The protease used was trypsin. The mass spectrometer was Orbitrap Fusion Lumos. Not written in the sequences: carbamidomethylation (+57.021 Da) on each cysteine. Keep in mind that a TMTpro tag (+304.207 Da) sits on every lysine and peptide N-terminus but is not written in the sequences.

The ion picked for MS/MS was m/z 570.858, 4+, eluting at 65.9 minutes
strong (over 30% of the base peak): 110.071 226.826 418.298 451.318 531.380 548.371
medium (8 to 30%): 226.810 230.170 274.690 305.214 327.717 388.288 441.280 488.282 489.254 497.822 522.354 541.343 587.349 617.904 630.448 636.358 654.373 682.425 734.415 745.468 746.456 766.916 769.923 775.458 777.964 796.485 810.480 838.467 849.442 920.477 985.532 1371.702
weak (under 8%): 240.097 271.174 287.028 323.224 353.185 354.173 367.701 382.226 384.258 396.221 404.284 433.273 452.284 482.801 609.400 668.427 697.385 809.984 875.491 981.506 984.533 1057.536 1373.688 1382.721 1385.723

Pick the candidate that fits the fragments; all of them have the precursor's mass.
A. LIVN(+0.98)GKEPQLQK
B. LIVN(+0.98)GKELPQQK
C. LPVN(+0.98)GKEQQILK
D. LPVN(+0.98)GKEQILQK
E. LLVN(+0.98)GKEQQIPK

LLVN(+0.98)GKEQQIPK, candidate E.

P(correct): 98%
What each peak is: y(1) at 451.318 | y(2) at 548.371 | y(2)(2+) at 274.690 | b(1) at 418.298 | b(2) at 531.380 | b(3) at 630.448 | b(4) at 745.468 | b(6)(2+) at 617.904 | b(7)(2+) at 682.425 | b(8)(2+) at 746.456 | b(9)(2+) at 810.480 | intact tag at 305.214